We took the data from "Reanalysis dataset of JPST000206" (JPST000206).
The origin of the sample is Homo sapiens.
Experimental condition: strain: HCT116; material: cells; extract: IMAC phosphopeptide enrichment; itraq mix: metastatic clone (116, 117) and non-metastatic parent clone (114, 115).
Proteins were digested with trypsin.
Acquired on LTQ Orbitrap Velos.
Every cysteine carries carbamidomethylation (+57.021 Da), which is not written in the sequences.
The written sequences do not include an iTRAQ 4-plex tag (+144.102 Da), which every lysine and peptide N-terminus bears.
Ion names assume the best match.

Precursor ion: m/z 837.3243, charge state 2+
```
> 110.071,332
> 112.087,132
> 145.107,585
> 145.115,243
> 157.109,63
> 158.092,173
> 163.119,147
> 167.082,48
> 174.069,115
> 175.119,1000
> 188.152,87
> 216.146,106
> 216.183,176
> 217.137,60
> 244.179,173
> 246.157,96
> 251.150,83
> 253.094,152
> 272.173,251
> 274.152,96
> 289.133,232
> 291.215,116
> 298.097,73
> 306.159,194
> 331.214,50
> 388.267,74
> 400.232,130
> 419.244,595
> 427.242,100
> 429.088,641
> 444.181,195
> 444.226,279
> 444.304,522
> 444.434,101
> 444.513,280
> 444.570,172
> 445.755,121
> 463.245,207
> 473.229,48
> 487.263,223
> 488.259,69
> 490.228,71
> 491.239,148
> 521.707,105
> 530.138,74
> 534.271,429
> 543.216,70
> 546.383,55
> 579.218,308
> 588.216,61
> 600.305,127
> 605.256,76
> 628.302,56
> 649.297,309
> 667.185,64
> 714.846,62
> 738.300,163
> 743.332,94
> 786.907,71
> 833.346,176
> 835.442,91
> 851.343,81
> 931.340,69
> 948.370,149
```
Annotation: 175.12 = y1; 306.16 = y2; 419.24 = y3; 534.27 = y4; 649.30 = y5; 244.18 = b1; 331.21 = b2; 491.24 = b3; 628.30 = b4; 743.33 = b5; 157.11 = y1-18; 158.09 = y1-17; 289.13 = y2-17; 833.35 = y7-98; 948.37 = y8-98; 543.22 = y9-98^2; 473.23 = b3-18; 521.71 = b8-98^2; 579.22 = b9-98^2; 216.18 = a1; 463.25 = a3; 600.31 = a4; 253.09 = int(HD); 298.10 = int(CH); 110.07 = H immonium; 112.09 = R-17 immonium; 145.11 = cleaved tag
Call: VSCHDS(+79.97)DDDIMR (0.99)
Modified residues: phosphorylation on S6 | Elemental formula: C59[13C]3H101N19[15N]O28PS2 | Calculated mass: 1672.6344 Da | Bonds covered: 10 of 11 | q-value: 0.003 | Source protein: Nucleolar protein 8 (NOL8, Q76FK4) | Order taken from the database: S6-D7